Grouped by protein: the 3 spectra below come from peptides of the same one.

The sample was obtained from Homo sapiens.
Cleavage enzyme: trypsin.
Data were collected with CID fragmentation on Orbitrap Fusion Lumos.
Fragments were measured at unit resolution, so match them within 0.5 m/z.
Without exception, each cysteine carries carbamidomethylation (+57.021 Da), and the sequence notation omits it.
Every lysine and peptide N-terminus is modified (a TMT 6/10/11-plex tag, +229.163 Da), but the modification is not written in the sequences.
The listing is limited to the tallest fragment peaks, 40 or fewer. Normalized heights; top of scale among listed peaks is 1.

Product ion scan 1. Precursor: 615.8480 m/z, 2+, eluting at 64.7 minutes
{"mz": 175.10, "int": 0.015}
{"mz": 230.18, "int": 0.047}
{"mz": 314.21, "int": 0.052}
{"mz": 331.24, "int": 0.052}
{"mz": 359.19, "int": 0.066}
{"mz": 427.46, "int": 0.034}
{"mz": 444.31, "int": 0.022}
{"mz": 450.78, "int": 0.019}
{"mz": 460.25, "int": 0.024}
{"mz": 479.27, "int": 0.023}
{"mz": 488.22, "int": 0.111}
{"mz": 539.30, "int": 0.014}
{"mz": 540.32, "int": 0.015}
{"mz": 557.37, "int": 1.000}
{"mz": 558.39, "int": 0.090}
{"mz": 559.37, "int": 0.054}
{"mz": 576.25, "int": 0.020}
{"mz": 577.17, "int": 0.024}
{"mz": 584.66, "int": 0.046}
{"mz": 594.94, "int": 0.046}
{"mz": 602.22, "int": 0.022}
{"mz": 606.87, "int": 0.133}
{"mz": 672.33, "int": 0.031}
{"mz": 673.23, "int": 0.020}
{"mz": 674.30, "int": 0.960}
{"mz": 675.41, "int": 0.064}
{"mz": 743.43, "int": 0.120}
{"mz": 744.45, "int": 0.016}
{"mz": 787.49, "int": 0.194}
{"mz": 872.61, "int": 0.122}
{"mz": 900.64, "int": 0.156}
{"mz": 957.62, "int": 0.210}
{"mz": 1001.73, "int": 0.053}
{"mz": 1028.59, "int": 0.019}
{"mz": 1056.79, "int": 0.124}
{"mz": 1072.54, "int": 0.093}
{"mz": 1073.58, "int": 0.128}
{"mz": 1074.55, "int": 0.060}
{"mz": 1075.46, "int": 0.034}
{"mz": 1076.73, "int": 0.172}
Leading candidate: EEADLLGVR, almost certain
Assigned peaks: {"y1": 175.10, "y3-NH3": 314.21, "b1": 359.19, "y4-NH3": 427.46, "y4": 444.31, "a2": 460.25, "b2": 488.22, "y5": 557.37, "y5 iso1": 558.39, "precursor-H2O^2+": 606.87, "y6": 672.33, "b4": 674.30, "b4 iso1": 675.41, "y7": 743.43, "y7 iso1": 744.45, "b5": 787.49, "y8": 872.61, "b6": 900.64, "b7": 957.62, "b8": 1056.79}

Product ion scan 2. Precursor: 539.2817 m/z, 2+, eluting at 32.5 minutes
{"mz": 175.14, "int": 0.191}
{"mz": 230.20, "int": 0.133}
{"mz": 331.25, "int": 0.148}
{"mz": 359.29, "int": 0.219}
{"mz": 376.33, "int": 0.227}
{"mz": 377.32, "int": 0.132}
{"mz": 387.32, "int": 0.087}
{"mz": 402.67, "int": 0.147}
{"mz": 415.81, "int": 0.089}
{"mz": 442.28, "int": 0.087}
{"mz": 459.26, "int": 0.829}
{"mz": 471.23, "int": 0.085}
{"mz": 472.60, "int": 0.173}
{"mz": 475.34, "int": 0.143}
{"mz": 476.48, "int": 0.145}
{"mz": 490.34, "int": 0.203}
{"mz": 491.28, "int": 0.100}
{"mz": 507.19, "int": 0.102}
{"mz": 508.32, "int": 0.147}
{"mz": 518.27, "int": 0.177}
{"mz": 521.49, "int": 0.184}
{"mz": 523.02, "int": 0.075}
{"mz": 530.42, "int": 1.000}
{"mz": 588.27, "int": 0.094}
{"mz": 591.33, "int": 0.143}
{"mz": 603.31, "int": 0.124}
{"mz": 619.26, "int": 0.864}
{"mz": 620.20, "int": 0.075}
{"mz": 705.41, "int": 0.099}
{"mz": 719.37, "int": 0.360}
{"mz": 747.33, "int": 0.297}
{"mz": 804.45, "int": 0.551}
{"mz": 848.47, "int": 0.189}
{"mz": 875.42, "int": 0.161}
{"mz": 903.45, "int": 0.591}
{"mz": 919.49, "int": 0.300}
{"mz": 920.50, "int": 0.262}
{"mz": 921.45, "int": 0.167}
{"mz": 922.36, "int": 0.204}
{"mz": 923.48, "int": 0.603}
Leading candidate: EMEQGVR, almost certain
Assigned peaks: {"y1": 175.14, "y4^2+": 230.20, "y3 or a1": 331.25, "b1": 359.29, "y4-NH3": 442.28, "y4": 459.26, "b2": 490.34, "precursor-H2O^2+": 530.42, "y5": 588.27, "a3": 591.33, "b3": 619.26, "b3 iso1": 620.20, "y6": 719.37, "b4": 747.33, "b5": 804.45, "b6": 903.45}

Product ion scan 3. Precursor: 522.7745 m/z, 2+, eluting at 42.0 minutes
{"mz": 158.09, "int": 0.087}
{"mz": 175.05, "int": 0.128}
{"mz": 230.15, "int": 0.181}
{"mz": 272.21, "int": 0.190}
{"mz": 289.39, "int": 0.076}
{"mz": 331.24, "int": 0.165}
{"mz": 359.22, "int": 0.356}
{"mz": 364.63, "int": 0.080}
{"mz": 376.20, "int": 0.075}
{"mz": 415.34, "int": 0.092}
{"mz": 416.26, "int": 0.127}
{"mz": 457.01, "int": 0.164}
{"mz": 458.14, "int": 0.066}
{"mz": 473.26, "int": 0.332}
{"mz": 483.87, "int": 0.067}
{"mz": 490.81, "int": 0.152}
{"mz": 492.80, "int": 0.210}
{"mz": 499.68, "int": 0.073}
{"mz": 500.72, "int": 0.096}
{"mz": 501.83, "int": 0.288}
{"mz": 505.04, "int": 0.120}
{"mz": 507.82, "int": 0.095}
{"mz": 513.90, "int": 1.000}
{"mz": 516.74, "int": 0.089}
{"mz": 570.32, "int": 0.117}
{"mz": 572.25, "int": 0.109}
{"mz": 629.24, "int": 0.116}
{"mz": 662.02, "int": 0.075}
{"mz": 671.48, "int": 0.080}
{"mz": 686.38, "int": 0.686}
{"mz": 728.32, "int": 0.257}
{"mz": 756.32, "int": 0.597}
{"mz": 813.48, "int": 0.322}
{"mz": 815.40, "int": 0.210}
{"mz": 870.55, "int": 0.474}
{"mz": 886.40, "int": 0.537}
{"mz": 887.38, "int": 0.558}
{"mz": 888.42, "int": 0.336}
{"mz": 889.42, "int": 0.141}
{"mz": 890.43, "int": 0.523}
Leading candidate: EGGPWGGR, almost certain
Assigned peaks: {"y1-NH3": 158.09, "y1": 175.05, "y3-NH3": 272.21, "a1": 331.24, "b1": 359.22, "b2": 416.26, "b3": 473.26, "precursor-H2O^2+": 513.90, "b4": 570.32, "y5": 572.25, "y6": 629.24, "y7": 686.38, "b5": 756.32, "b6": 813.48, "b7": 870.55}

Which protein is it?
Apolipoprotein B receptor (APOBR, Q0VD83).

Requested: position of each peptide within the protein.
EMEQGVR (223-229), EEADLLGVR (379-387), EGGPWGGR (833-840).

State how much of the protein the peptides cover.
24 of 1097 residues covered (2%).